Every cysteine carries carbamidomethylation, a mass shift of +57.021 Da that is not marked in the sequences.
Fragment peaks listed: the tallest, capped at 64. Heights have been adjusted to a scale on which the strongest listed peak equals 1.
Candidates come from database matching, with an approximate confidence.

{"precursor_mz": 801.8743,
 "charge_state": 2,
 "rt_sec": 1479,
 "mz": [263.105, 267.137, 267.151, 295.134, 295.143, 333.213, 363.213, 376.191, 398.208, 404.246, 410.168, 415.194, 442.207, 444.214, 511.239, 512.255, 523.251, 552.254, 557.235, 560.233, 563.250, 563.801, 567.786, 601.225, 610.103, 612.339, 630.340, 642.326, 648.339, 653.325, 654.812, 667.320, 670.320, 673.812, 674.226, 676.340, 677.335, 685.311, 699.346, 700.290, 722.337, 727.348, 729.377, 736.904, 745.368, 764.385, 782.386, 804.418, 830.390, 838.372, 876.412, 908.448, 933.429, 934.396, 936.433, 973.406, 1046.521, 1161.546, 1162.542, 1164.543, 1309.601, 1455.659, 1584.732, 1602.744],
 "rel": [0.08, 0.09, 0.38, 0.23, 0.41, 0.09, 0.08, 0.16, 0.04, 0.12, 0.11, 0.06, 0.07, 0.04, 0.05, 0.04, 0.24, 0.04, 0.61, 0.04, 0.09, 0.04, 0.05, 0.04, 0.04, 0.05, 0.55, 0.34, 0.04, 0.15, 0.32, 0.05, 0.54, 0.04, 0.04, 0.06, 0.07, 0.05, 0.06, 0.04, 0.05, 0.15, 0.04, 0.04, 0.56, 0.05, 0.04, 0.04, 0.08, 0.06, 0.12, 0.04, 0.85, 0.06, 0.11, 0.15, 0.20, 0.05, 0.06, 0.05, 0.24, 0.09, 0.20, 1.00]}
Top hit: FFFDLGMDPEAVSK (confidence 0.99)
Modified residues: none
Molecular formula: C75H107N15O22S
Calculated monoisotopic mass: 1601.7436 Da
Error: -5.9 ppm
Bond coverage: 10 of 13
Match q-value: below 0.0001
Measured neutral mass: 1601.734 Da
Peak annotations:
m/z 267.151: a_2
m/z 295.143: b_2
m/z 333.213: y_3
m/z 404.246: y_4
m/z 410.168: int(FFD)
m/z 442.207: b_3
m/z 523.251: int(FFDL)
m/z 557.235: b_4
m/z 612.339: y_6-H2O
m/z 630.340: y_6
m/z 642.326: a_5
m/z 654.812: y_12++
m/z 670.320: b_5
m/z 699.346: a_6
m/z 727.348: b_6
m/z 745.368: y_7
m/z 876.412: y_8
m/z 933.429: y_9
m/z 973.406: b_8
m/z 1046.521: y_10
m/z 1161.546: y_11
m/z 1162.542: y_11 13C
m/z 1455.659: y_13
m/z 1602.744: parent

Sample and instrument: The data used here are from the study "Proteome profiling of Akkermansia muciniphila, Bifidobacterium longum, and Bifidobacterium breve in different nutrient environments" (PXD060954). This sample is of Akkermansia muciniphila ATCC BAA-835 origin. Conditions of this sample: strain: ATCC BAA-835; treatment: monoculture; medium: BHI base medium; material: cell pellet; time: 24 h. The proteins had been digested by trypsin. The peptides were measured on timsTOF Pro.